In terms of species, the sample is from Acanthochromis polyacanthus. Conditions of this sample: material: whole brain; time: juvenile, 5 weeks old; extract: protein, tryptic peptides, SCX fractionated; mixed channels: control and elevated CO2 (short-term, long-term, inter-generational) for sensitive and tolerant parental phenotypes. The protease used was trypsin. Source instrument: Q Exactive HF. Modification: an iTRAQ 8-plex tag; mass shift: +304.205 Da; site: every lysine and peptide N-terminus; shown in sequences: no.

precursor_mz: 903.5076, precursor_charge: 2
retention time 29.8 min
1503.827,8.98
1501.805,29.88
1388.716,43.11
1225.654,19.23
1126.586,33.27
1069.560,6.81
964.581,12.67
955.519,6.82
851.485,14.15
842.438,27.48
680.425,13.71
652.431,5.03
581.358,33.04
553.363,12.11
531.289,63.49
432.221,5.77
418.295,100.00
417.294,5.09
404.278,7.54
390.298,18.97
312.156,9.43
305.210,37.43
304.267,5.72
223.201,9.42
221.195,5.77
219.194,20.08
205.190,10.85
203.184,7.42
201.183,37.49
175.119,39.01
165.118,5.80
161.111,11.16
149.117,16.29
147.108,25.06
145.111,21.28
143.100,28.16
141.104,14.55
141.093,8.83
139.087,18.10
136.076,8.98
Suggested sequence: IYVGNLPVDVQER
Confidence in the match: firm, 99%
Next best: -
Calculated mass: 1804.9990 Da; Share of listed intensity explained: 63%; Source protein: Serine/arginine-rich splicing factor 9 (A0A3Q1GDV9); Measured neutral mass: 1805.001 Da; Order not fixed by the main ion series: P7-D9, Q11-E12
Explained peaks: 418.295 -> b_1 | 531.289 -> y_4 | 1388.716 -> y_12 | 175.119 -> y_1 | 305.210 -> intact tag | 1126.586 -> y_10 | 581.358 -> b_2 | 842.438 -> y_7 | 1225.654 -> y_11 | 390.298 -> a_1 | 851.485 -> b_5 | 680.425 -> b_3 | 964.581 -> b_6 | 553.363 -> a_2 | 312.156 -> int PVD | 136.076 -> Y immonium | 955.519 -> y_8 | 1069.560 -> y_9 | 432.221 -> y_3 | 652.431 -> a_3